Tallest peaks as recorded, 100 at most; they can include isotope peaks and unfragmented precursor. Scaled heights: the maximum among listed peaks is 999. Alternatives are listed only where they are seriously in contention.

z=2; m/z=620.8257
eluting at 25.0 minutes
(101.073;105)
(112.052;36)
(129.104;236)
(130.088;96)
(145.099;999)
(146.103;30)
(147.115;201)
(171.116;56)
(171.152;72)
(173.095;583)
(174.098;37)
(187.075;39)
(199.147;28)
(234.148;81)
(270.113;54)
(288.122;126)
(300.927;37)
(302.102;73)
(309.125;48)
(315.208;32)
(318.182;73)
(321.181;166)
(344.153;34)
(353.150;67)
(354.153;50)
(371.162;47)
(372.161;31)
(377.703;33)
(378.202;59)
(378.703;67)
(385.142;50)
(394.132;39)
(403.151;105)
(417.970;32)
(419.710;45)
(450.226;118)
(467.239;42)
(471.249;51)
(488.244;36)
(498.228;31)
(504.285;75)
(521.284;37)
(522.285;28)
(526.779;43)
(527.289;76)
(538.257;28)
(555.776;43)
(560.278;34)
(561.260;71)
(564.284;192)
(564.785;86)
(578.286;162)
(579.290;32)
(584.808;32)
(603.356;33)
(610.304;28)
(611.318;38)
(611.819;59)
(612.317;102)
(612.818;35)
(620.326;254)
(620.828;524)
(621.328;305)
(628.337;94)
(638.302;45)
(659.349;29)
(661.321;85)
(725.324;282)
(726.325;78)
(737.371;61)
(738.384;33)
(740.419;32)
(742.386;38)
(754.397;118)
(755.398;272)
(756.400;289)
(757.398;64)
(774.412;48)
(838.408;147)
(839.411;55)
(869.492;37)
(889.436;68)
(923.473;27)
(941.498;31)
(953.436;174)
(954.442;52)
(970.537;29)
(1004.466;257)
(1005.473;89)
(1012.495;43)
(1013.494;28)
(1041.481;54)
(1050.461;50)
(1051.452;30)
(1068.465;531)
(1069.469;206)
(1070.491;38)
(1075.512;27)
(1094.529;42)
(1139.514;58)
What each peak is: y1-H2O at 129.10, y1-NH3 at 130.09, y1 at 147.12, b2 at 171.12, y3 at 318.18, y9(2+) at 471.25, y5 at 504.29, y11-NH3(2+) at 555.78, y11(2+) at 564.28, y11(2+) 13C at 564.79, y6 at 603.36, a6 at 610.30, precursor-H2O(2+) at 611.82, precursor-NH3(2+) at 612.32, precursor-NH3(2+) 13C at 612.82, precursor(2+) at 620.83, precursor(2+) 13C at 621.33, b6 at 638.30, b7 at 737.37, y7 at 740.42, b9 at 923.47, y9 at 941.50, b11 at 1094.53
Candidate sequences:
- IGESNHVSVGNK | fairly high
Chemical formula: C51H85N17O19 | Monoisotopic mass: 1239.6208 Da | Precursor mass error: +13.0 ppm | Backbone bonds with an ion: 8 of 11 | Neutral mass: 1239.637 Da

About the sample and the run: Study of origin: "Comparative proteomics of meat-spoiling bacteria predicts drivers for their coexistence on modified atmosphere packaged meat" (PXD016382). Experimental condition: material: bacterial cells; medium: meat simulation medium; time: exponential growth phase. Proteolysis: trypsin. Instrument: Q Exactive HF-X, HCD.